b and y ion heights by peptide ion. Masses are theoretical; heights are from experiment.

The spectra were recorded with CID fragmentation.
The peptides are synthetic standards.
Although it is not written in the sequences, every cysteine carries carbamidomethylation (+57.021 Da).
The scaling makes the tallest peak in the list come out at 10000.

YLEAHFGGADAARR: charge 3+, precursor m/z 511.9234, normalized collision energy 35
[166.114 7] y2^2;
[175.119 243] y1;
[237.151 1191] y4^2;
[277.155 1752] b2;
[294.664 39] y5^2;
[330.183 34] y6^2;
[331.220 13] y2;
[358.694 84] y7^2;
[381.184 15] b6^2;
[387.204 818] y8^2;
[402.257 52] y3;
[406.197 540] b3;
[409.695 21] b7^2;
[438.206 39] b8^2;
[460.738 1858] y9^2;
[473.294 416] y4;
[477.234 402] b4;
[529.268 3103] y10^2;
[564.786 5132] y11^2;
[588.321 46] y5;
[602.275 31] b12^2;
[614.293 356] b5;
[629.308 10000] y12^2;
[659.358 44] y6;
[680.326 327] b13^2;
[685.850 2153] y13^2;
[716.380 38] y7;
[761.362 190] b6;
[773.401 47] y8;
[818.383 36] b7;
[875.405 49] b8;
[920.470 6] y9;
[946.442 16] b9;
[1061.469 389] b10;
[1359.644 11] b13

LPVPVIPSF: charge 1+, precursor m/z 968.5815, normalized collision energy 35
[310.213 1731] b3;
[350.171 2654] y3;
[407.265 335] b4;
[463.255 731] y4;
[506.334 2539] b5;
[562.324 4] y5;
[619.418 10000] b6;
[659.376 5615] y6;
[716.471 224] b7;
[758.445 402] y7;
[803.503 537] b8;
[855.497 153] y8

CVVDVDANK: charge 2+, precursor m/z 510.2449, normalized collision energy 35
[147.113 52] y1;
[224.114 4] y4^2;
[260.106 3057] b2;
[261.156 475] y2;
[331.161 371] y6^2;
[332.193 607] y3;
[359.175 1279] b3;
[380.695 214] y7^2;
[430.230 169] y8^2;
[447.220 1060] y4;
[474.202 584] b4;
[546.288 984] y5;
[573.270 485] b5;
[661.315 3462] y6;
[688.297 335] b6;
[759.334 233] b7;
[760.384 10000] y7;
[859.452 120] y8;
[873.377 186] b8

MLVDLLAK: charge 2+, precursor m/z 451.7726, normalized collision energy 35
[147.113 55] y1;
[218.150 417] y2;
[245.132 3215] b2;
[329.710 31] y6^2;
[331.234 80] y3;
[344.200 465] b3;
[386.252 56] y7^2;
[444.318 235] y4;
[459.227 60] b4;
[559.345 1230] y5;
[572.311 73] b5;
[658.413 10000] y6;
[685.395 180] b6;
[756.432 140] b7;
[771.497 1736] y7